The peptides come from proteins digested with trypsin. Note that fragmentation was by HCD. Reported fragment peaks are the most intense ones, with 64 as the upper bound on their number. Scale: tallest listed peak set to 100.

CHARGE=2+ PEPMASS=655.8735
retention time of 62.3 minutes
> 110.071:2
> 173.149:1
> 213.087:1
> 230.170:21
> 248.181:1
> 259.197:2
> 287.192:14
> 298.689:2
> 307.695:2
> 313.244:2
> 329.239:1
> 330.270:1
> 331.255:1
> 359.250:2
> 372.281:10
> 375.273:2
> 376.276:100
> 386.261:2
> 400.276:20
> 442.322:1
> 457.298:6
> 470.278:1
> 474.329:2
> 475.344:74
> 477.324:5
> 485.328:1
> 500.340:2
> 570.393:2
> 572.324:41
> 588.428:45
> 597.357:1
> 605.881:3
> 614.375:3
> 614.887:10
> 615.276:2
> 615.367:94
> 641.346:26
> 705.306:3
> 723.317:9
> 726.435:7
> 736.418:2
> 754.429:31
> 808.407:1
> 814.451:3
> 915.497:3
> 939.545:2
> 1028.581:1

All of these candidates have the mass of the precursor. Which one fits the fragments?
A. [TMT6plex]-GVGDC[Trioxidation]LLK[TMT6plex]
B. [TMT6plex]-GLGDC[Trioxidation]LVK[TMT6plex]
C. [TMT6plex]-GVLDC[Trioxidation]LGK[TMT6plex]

Choose B, [TMT6plex]-GLGDC[Trioxidation]LVK[TMT6plex]. Count of matched b and y ions: 3 for A, 8 for B and 4 for C.

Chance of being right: 90%
Annotated peaks:
ion	m/z
tag ion	230.170
a1	259.197
b1	287.192
y1-NH3	359.250
a2	372.281
y1	376.276
b2	400.276
b3	457.298
y2	475.344
b4	572.324
y3	588.428
b5-H2O	705.306
b5	723.317